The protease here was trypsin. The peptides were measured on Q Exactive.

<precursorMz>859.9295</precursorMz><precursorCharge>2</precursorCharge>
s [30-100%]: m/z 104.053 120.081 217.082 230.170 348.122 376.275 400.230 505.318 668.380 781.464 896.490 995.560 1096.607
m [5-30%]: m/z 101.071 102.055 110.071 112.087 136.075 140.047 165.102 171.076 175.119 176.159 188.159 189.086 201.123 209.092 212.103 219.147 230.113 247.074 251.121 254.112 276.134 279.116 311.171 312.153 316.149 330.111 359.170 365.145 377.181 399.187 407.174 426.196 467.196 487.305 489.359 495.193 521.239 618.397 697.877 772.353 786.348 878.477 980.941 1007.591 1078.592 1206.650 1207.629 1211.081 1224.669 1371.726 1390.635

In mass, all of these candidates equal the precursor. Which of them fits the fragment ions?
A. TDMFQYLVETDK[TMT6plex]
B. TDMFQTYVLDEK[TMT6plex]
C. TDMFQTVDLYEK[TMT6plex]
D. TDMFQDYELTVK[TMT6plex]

Option C. Totals of matched b and y ions: 7 for A, 9 for B, 12 for C and 7 for D.

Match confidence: 0.99
Annotation:
376.275  y(1)
505.318  y(2)
668.380  y(3)
781.464  y(4)
896.490  y(5)
995.560  y(6)
1096.607  y(7)
1224.669  y(8)
1371.726  y(9)
217.082  b(2)
348.122  b(3)
495.193  b(4)
487.305  y(2)-H2O
878.477  y(5)-H2O
1078.592  y(7)-H2O
1206.650  y(8)-H2O
1207.629  y(8)-NH3
330.111  b(3)-H2O
189.086  a(2)
467.196  a(4)
201.123  int. TV
212.103  int. QT-H2O
230.113  int. QT
247.074  int. DM
251.121  int. MF-CO
276.134  int. FQ
279.116  int. MF
316.149  int. TVD
359.170  int. FQT-H2O
377.181  int. FQT
407.174  int. MFQ
101.071  immonium Q
102.055  immonium E
104.053  immonium M
120.081  immonium F
136.075  immonium Y
230.170  intact tag